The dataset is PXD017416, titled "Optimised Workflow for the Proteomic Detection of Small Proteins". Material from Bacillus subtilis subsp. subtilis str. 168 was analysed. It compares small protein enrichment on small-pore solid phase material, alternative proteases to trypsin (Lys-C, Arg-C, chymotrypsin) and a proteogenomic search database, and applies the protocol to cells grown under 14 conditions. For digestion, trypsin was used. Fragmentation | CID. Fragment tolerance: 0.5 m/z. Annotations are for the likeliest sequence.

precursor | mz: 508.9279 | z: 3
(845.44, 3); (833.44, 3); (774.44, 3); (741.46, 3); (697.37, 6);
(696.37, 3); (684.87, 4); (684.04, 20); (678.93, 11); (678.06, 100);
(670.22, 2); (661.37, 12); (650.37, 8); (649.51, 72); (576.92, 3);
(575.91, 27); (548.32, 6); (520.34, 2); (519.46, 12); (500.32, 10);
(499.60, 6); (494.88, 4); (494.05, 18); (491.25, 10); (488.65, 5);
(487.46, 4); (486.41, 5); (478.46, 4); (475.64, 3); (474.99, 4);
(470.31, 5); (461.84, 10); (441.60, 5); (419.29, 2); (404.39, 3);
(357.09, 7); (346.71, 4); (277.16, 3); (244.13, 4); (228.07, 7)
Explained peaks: 228.07 [b2], 277.16 [y2-NH3], 404.39 [y6^2], 461.84 [y7^2], 470.31 [b4-H2O], 519.46 [y8^2], 575.91 [y9^2], 649.51 [y10^2], 678.06 [y11^2], 833.44 [b7]
Proposed sequence: [Carbamidomethyl]-LGFLDDDIERFK
ID confidence: 0.80
Other possibilities: none of these, probability 0.20